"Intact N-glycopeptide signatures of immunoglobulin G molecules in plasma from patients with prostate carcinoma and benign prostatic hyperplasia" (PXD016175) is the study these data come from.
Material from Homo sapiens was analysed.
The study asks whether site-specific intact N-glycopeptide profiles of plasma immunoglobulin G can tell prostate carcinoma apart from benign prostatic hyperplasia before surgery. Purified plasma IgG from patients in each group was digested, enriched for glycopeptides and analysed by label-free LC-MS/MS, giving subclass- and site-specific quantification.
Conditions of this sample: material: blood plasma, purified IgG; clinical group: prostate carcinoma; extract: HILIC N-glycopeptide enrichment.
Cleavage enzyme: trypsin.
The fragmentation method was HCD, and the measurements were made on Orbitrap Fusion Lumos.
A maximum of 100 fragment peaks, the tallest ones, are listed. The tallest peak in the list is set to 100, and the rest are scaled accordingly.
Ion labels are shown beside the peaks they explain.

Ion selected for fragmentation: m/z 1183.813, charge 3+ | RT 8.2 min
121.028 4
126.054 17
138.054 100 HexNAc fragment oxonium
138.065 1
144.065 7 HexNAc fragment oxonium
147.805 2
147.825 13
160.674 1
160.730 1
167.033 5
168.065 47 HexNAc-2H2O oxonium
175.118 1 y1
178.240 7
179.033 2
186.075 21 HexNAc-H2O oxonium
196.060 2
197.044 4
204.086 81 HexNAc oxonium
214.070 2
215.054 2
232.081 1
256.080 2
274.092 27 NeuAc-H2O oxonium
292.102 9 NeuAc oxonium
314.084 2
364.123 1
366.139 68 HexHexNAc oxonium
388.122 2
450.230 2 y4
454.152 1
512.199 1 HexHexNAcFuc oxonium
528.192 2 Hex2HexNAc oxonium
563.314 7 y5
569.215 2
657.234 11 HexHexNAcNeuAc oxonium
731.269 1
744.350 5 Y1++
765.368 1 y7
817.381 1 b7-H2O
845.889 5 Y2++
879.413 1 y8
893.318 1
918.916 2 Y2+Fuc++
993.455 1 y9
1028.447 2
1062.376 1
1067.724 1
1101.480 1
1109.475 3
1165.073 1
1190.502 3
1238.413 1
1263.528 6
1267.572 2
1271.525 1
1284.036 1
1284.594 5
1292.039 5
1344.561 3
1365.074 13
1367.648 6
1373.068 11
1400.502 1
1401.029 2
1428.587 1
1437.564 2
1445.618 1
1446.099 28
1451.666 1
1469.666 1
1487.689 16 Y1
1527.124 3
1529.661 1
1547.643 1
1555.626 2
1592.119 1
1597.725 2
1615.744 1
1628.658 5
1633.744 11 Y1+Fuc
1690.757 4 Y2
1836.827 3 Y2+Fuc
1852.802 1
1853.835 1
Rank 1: YKN(HexNAc5Hex5Fuc1NeuAc1)NSDISSTR via the M+2 peak - 90%
Modifications: an N-glycan of composition HexNAc5Hex5Fuc1NeuAc1 on N3
Formula: C139H227N23O83
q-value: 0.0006
Neutral mass: 3548.417 Da (M+2 peak)